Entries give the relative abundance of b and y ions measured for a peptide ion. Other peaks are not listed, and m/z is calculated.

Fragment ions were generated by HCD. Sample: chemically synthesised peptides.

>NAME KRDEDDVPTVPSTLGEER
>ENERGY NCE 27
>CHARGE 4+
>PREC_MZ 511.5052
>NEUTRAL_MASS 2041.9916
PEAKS
1. 175.119 | 6 "y1"
2. 302.158 | 6 "y5(2+)"
3. 304.162 | 12 "y2"
4. 352.837 | 2 "b9(3+)"
5. 380.167 | 8 "b6(2+)"
6. 400.230 | 4 "b3"
7. 429.701 | 20 "b7(2+)"
8. 433.204 | 6 "y3"
9. 444.725 | 69 "y8(2+)"
10. 478.228 | 6 "b8(2+)"
11. 490.226 | 100 "y4"
12. 494.259 | 6 "y9(2+)"
13. 528.751 | 63 "b9(2+)"
14. 578.286 | 79 "b10(2+)"
15. 603.310 | 31 "y5"
16. 626.812 | 2 "b11(2+)"
17. 644.300 | 3 "b5"
18. 670.328 | 8 "b12(2+)"
19. 704.357 | 22 "y6"
20. 720.852 | 9 "b13(2+)"
21. 759.327 | 10 "b6"
22. 791.389 | 23 "y7"
23. 858.395 | 28 "b7"
24. 870.426 | 9 "b16(2+)"
25. 888.442 | 25 "y8"
26. 1056.496 | 5 "b9"
27. 1155.564 | 9 "b10"
$$$$

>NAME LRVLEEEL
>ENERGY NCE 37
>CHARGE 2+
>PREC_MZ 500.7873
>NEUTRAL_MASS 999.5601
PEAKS
1. 132.102 | 81 "y1"
2. 261.145 | 2 "y2"
3. 270.192 | 22 "b2"
4. 369.261 | 14 "b3"
5. 482.345 | 34 "b4"
6. 611.388 | 85 "b5"
7. 740.430 | 100 "b6"
8. 869.473 | 44 "b7"
$$$$

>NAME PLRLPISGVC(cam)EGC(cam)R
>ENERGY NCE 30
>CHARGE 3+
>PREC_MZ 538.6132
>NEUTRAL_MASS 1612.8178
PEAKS
1. 175.119 | 7 "y1"
2. 211.144 | 2 "b2"
3. 240.668 | 5 "b4(2+)"
4. 289.195 | 26 "b5(2+)"
5. 335.150 | 1 "y2"
6. 341.126 | 23 "y5(2+)"
7. 345.737 | 5 "b6(2+)"
8. 367.245 | 5 "b3"
9. 389.253 | 9 "b7(2+)"
10. 390.660 | 2 "y6(2+)"
11. 392.171 | 31 "y3"
12. 417.763 | 19 "b8(2+)"
13. 462.687 | 1 "y8(2+)"
14. 467.298 | 5 "b9(2+)"
15. 480.329 | 14 "b4"
16. 521.214 | 34 "y4"
17. 681.244 | 100 "y5"
18. 690.466 | 19 "b6"
19. 702.348 | 7 "y12(2+)"
20. 758.890 | 9 "y13(2+)"
21. 777.498 | 9 "b7"
22. 780.313 | 7 "y6"
23. 834.520 | 61 "b8"
24. 837.334 | 19 "y7"
25. 924.366 | 30 "y8"
26. 933.588 | 15 "b9"
$$$$

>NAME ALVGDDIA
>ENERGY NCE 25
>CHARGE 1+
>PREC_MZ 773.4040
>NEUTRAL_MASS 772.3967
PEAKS
1. 185.128 | 6 "b2"
2. 203.139 | 2 "y2"
3. 284.197 | 8 "b3"
4. 318.166 | 1 "y3"
5. 341.218 | 5 "b4"
6. 456.245 | 16 "b5"
7. 490.214 | 15 "y5"
8. 571.272 | 65 "b6"
9. 589.283 | 40 "y6"
10. 684.356 | 100 "b7"
11. 702.367 | 2 "y7"
$$$$

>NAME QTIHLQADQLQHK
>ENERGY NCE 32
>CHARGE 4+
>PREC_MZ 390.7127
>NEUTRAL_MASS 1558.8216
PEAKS
1. 147.113 | 46 "y1"
2. 206.619 | 2 "y3(2+)"
3. 263.161 | 9 "y4(2+)"
4. 284.172 | 100 "y2"
5. 297.174 | 2 "b5(2+)"
6. 343.198 | 2 "b3"
7. 361.203 | 20 "b6(2+)"
8. 384.704 | 15 "y6(2+)"
9. 406.551 | 19 "y10(3+)"
10. 412.230 | 35 "y3"
11. 420.222 | 22 "y7(2+)"
12. 444.246 | 11 "y11(3+)"
13. 484.251 | 13 "y8(2+)"
14. 525.314 | 54 "y4"
15. 540.793 | 7 "y9(2+)"
16. 593.341 | 56 "b5"
17. 609.323 | 22 "y10(2+)"
18. 653.373 | 24 "y5"
19. 768.400 | 19 "y6"
20. 839.437 | 24 "y7"
21. 907.463 | 4 "b8"
22. 967.496 | 4 "y8"
$$$$

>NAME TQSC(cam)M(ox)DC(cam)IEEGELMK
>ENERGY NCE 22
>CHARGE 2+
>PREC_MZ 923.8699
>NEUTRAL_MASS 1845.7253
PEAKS
1. 147.113 | 13 "y1"
2. 230.114 | 69 "b2"
3. 278.153 | 5 "y2"
4. 317.146 | 17 "b3"
5. 391.237 | 7 "y3"
6. 477.176 | 4 "b4"
7. 577.301 | 12 "y5"
8. 624.212 | 4 "b5"
9. 706.344 | 17 "y6"
10. 739.239 | 5 "b6"
11. 765.801 | 11 "y12(2+)"
12. 809.317 | 100 "y13(2+)"
13. 835.387 | 19 "y7"
14. 948.471 | 5 "y8"
15. 1012.353 | 5 "b8"
16. 1108.501 | 12 "y9"
17. 1141.396 | 11 "b9"
18. 1223.528 | 9 "y10"
19. 1270.438 | 5 "b10"
20. 1370.564 | 15 "y11"
21. 1530.594 | 6 "y12"
22. 1617.626 | 29 "y13"
23. 1700.627 | 4 "b14"
$$$$